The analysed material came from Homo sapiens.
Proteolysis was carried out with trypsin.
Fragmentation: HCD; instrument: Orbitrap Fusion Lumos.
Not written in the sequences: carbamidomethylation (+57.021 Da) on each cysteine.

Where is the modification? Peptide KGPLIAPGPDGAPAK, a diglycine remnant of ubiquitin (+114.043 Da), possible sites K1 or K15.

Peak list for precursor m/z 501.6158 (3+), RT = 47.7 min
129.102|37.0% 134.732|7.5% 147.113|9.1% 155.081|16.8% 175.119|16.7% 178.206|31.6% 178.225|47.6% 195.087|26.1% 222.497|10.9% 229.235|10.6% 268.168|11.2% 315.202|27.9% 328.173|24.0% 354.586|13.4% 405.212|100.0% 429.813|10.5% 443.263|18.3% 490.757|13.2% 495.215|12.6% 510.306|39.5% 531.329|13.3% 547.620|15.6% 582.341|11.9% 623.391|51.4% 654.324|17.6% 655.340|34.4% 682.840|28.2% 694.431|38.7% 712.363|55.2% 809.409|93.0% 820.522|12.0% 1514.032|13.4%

K1 fits y9^2 at 405.212, y8 at 712.363 and y9 at 809.409; the alternative, K15, fails to. Modification site K1, peptide K(+114.04)GPLIAPGPDGAPAK.

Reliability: near certain
Explained peaks:
ion	m/z
y1	147.113
y3	315.202
y5	443.263
y7	655.340
y7^2	328.173
y8	712.363
y9	809.409
y9^2	405.212
b4	510.306
b5	623.391
b6	694.431
y1-H2O	129.102
int GP	155.081
int GPL	268.168